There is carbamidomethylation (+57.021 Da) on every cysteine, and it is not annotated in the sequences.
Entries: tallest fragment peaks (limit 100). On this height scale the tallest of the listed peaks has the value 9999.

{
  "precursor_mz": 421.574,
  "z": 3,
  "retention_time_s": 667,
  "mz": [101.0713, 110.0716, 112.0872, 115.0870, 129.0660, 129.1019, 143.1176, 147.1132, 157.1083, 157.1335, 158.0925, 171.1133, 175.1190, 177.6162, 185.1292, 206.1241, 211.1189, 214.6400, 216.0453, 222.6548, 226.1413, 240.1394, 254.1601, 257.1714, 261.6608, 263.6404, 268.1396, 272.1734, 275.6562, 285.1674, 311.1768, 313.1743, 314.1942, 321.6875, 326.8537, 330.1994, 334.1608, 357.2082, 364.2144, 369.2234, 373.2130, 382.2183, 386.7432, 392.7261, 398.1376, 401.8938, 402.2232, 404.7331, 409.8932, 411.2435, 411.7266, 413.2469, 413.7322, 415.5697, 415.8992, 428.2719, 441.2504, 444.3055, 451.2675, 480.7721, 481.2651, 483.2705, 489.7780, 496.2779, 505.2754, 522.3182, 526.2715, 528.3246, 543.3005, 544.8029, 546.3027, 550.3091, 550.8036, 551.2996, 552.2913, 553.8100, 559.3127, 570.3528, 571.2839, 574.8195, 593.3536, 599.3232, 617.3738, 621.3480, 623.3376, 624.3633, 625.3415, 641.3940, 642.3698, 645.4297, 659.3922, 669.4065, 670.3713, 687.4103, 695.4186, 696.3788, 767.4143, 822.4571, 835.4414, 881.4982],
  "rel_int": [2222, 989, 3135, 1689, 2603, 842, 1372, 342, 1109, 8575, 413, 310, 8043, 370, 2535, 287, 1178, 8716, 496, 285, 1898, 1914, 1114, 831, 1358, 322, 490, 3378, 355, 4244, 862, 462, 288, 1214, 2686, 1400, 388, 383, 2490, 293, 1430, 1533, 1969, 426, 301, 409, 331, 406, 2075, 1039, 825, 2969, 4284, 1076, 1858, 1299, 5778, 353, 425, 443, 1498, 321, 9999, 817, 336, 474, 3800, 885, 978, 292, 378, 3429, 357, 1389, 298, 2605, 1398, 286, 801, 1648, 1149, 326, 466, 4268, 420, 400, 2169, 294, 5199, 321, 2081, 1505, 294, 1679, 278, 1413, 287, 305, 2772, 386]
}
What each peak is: y1 at 175.1190; y2 at 272.1734; y3 at 428.2719; y3^2+ at 214.6400; y4 at 543.3005; y5 at 642.3698; y5^2+ at 321.6875; y6^2+ at 357.2082; y7^2+ at 392.7261; y8 at 881.4982; y8^2+ at 441.2504; y9^2+ at 489.7780; y9^3+ at 326.8537; b2 at 129.0660; b3 at 285.1674; b4 at 382.2183; b5^2+ at 240.1394; b6 at 550.3091; b6^2+ at 275.6562; b7 at 621.3480; b7^2+ at 311.1768; b9 at 835.4414; b10^2+ at 496.2779; b11^2+ at 544.8029; y1-H2O at 157.1083; y1-NH3 at 158.0925; y2-H2O at 254.1601; y3-NH3 at 411.2435; y3-NH3^2+ at 206.1241; y4-NH3 at 526.2715; y4-NH3^2+ at 263.6404; y5-H2O at 624.3633; y5-NH3 at 625.3415; y5-NH3^2+ at 313.1743; y6-NH3 at 696.3788; y7-NH3 at 767.4143; y9-H2O^2+ at 480.7721; y9-NH3^2+ at 481.2651; y10-NH3^2+ at 559.3127; b3-NH3 at 268.1396; b4-H2O at 364.2144; a2 at 101.0713; a3 at 257.1714; a6 at 522.3182; a7 at 593.3536; precursor-H2O^3+ at 415.5697; precursor-NH3^3+ at 415.8992; internal AV-CO at 143.1176; internal AV at 171.1133; immonium R-NH3 at 112.0872
Peptide matches: {"GARPPAAVDRPR": 0.99}
Elemental formula: C53H91N21O15
Monoisotopic mass: 1261.7004 Da
Explained intensity: 65%
Bond coverage: 10 of 11
Protein: SAM-dependent MTase RsmB/NOP-type domain-containing protein (FRAAL5224, Q0RF90)
Order taken from the database: G1-A2

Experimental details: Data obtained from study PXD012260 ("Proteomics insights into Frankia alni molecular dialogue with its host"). The sample was obtained from Frankia alni ACN14a. Sample details: strain: ACN14a. The sample was digested using trypsin. Spectra were acquired on Q Exactive.